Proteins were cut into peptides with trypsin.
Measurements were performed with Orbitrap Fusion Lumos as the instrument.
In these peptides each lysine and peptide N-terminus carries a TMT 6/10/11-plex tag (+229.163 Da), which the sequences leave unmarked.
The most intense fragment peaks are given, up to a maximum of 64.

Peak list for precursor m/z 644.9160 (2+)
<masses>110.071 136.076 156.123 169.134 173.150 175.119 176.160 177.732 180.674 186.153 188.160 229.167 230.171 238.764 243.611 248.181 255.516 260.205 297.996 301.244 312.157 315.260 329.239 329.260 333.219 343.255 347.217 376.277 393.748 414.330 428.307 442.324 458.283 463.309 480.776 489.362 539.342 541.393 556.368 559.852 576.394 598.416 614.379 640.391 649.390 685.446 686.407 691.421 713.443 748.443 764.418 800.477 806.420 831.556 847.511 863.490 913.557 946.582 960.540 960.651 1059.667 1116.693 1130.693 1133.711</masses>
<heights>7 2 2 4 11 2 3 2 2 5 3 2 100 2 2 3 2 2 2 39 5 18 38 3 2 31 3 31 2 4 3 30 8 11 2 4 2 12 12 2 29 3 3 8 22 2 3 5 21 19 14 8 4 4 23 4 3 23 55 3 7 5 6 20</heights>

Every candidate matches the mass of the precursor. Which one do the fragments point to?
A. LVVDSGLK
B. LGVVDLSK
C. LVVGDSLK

The peptide is LVVGDSLK (C).

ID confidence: 0.99
Fragment ions:
  376.277 y1
  489.362 y2
  576.394 y3
  691.421 y4
  748.443 y5
  847.511 y6
  946.582 y7
  343.255 b1
  442.324 b2
  541.393 b3
  598.416 b4
  713.443 b5
  800.477 b6
  913.557 b7
  315.260 a1
  414.330 a2
  685.446 a5
  230.171 tag ion